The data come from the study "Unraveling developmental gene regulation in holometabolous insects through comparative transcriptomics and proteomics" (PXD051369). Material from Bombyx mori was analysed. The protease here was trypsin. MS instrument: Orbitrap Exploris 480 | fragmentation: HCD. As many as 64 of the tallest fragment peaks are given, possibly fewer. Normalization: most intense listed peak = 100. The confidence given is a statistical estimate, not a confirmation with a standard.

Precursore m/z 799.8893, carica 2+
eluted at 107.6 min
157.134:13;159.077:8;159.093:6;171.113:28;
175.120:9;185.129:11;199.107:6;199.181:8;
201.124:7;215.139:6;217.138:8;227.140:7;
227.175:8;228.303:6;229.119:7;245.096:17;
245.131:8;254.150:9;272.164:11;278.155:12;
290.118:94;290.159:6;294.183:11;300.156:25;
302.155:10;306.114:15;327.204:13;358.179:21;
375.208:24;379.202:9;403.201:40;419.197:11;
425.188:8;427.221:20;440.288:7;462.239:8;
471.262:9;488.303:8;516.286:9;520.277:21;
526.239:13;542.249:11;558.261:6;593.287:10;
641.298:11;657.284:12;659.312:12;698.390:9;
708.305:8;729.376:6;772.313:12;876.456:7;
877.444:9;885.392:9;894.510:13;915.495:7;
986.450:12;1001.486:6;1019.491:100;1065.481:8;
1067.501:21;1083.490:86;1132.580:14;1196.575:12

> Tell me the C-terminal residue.
Lysine [K].

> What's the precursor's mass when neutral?
First m/z − 1.00728, then × 2: 1597.764 Da.

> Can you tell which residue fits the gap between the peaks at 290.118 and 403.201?
Observed 113.083, residue mass 113.084, matched to leucine or isoleucine (L/I).

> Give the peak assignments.
278.155 → y2
425.188 → y3
526.239 → y4
657.284 → y5
772.313 → y6
885.392 → y7
986.450 → y8
1083.490 → y9
542.249 → y9^2
1196.575 → y10
159.077 → b2
290.118 → b3
403.201 → b4
516.286 → b5
462.239 → y4-CH4SO
708.305 → y6-CH4SO
1019.491 → y9-CH4SO
1065.481 → y9-H2O
1132.580 → y10-CH4SO
375.208 → a4
302.155 → internal GML
427.221 → internal PTLD
558.261 → internal PTLDM
659.312 → internal PTLDMT

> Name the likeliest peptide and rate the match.
TGMLLPTLDMTM(ox)MK (prob. 0.90); or TGMLLPTLDMTMM(ox)K (prob. 0.05)
These differ only in where the modification sits.